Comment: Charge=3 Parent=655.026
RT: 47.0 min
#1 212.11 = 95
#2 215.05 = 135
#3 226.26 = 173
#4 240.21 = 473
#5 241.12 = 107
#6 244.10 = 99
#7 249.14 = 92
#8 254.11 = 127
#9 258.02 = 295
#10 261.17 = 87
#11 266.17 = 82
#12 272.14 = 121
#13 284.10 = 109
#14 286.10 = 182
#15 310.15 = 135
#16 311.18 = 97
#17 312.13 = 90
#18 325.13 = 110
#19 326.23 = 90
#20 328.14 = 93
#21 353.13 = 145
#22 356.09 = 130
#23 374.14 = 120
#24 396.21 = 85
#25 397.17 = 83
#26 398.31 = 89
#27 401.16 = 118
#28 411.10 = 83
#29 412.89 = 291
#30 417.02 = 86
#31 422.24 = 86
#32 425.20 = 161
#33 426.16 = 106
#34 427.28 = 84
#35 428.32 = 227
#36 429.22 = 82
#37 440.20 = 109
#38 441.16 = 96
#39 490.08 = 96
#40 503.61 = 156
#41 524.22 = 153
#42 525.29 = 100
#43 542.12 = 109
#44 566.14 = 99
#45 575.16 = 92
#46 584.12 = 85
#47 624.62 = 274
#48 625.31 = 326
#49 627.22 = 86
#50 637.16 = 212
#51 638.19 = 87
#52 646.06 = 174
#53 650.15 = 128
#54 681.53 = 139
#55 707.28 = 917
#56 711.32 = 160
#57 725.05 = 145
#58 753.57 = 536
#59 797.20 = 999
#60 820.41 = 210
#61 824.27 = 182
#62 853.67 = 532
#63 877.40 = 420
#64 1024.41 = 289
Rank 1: EQLSGSLPVLDLPADRPR
Match confidence: 99%
PTMs: none | Chemical formula: C85H143N25O28 | Explained intensity: 41% | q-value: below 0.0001 | Taxon: Bacillus subtilis | Measured neutral mass: 1962.056 Da | Order not fixed by the main ion series: E1-Q2, P8-L10, P13-D15, P17-R18
Peaks accounted for: [(797.20, "y15++"), (753.57, "y14++"), (853.67, "y16++"), (625.31, "y11++"), (258.02, "b2+"), (412.89, "y7++"), (1024.41, "b10+"), (428.32, "y3+"), (824.27, "y7+"), (711.32, "y6+"), (353.13, "b3-H2O+"), (725.05, "y13++"), (681.53, "y12++"), (254.11, "y2-H2O+"), (272.14, "y2+"), (440.20, "b4-H2O+"), (584.12, "b6-H2O+"), (429.22, "y3+ iso1")]

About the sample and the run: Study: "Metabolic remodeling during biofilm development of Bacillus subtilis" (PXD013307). The sample was taken from Bacillus subtilis subsp. subtilis NCIB 3610 = ATCC 6051 = DSM 10. Sample conditions: strain: NCIB 3610; material: pellicle biofilm cells; time: 32 h. The proteins were cleaved with trypsin. The data were collected using HCD fragmentation. MS2 resolution: low (0.5 m/z tolerance).